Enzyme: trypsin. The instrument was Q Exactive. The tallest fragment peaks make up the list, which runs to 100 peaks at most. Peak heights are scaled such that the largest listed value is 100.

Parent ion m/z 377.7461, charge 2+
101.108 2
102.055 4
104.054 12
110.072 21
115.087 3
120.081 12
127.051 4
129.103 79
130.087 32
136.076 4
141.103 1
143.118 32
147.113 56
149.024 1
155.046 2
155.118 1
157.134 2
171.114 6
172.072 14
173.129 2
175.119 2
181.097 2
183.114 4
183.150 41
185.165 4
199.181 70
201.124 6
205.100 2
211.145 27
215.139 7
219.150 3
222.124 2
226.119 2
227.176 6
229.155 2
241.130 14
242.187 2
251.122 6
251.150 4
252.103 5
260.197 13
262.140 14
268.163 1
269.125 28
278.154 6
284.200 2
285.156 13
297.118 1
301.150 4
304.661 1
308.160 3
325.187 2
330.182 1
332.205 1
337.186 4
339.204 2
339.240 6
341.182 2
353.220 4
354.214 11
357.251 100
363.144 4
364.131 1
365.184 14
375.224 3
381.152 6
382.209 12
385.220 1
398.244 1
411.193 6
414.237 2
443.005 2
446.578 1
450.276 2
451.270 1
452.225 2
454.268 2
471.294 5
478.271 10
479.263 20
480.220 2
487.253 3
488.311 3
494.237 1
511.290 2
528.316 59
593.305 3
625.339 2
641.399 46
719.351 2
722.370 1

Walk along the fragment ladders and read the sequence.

At charge 2+, a precursor m/z of 377.7461 gives a neutral mass of 753.478 Da.

y ions read from the C-terminal end; the starting point is water plus a proton (19.018):
y1 147.113: +128.095 = K
y2 260.197: +113.084 = L/I
y3 357.251: +97.054 = P
y4 471.294: +114.043 = N
y5 528.316: +57.022 = G
y6 641.399: +113.083 = L/I
Subtracting the last y ion from MH+: 113.09 = L/I

Starting from a proton (1.007), the b series reads from the N-terminus:
b2 227.176: +226.169 = maybe L/I + L/I
b3 284.200: +57.024 = G
b4 398.244: +114.044 = N
How far from the last b ion to MH+ minus water? 338.23 = unidentified residues

The matched sequence, LLGNPLK, has a theoretical mass of 753.475 Da. The steps do not tell L from I, so the letters chosen there are not shown by the ladders.

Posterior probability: 99%
Annotated peaks:
mz,ion
147.11,y1
260.20,y2
357.25,y3
471.29,y4
528.32,y5
641.40,y6
227.18,b2
284.20,b3
398.24,b4
129.10,y1-H2O
130.09,y1-NH3
242.19,y2-H2O
339.24,y3-H2O
454.27,y4-NH3
511.29,y5-NH3
478.27,b5-NH3
199.18,a2
143.12,int. LG-CO
171.11,int. LG
172.07,int. GN
183.15,int. PL-CO
211.15,int. PL
269.13,int. GNP
285.16,int. LGN
325.19,int. NPL
382.21,int. LGNP
101.11,imm(K)